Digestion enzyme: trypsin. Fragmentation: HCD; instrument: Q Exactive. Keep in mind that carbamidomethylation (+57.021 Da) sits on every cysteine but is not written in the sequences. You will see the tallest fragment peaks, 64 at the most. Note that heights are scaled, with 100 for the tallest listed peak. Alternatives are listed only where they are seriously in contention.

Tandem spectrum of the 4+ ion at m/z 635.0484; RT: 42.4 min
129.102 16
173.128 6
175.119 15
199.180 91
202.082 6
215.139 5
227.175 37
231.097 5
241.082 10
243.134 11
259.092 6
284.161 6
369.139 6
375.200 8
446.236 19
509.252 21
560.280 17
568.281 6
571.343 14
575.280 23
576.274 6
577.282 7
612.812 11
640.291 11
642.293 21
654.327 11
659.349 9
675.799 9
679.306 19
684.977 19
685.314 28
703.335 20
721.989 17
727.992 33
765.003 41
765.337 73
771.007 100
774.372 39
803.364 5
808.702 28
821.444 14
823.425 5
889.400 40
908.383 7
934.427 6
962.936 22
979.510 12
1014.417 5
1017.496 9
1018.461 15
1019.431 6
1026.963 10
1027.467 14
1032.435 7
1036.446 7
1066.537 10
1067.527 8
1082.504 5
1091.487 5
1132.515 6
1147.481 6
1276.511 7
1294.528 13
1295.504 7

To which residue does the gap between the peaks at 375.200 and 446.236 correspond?
The spacing of 71.036 matches alanine (A), whose residue mass is 71.037.

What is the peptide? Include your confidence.
LLEEQGSSREEFDKDAQEAAER (confident, 99%)

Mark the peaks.
175.119 -> y(1); 199.180 -> a(2); 215.139 -> int(LE-28); 227.175 -> b(2); 231.097 -> int(EE-28); 241.082 -> int(EE-18); 243.134 -> int(LE); 259.092 -> int(EE); 375.200 -> y(3); 446.236 -> y(4); 509.252 -> y(9)^2; 575.280 -> y(5); 642.293 -> y(17)^3; 684.977 -> y(18)^3; 685.314 -> y(18)^3+i; 703.335 -> y(6); 727.992 -> y(19)^3; 771.007 -> y(20)^3; 774.372 -> y(7); 808.702 -> y(21)^3; 889.400 -> y(8); 934.427 -> y(16)^2; 962.936 -> y(17)^2; 1017.496 -> y(9); 1026.963 -> y(18)^2; 1027.467 -> y(18)^2+i; 1091.487 -> y(19)^2; 1132.515 -> y(10)

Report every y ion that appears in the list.
y1, y3, y4, y5, y6, y7, y8, y9, y10, y16, y17, y18, y19, y20 and y21.

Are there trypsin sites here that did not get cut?
Yes, 2: after R9 and K14.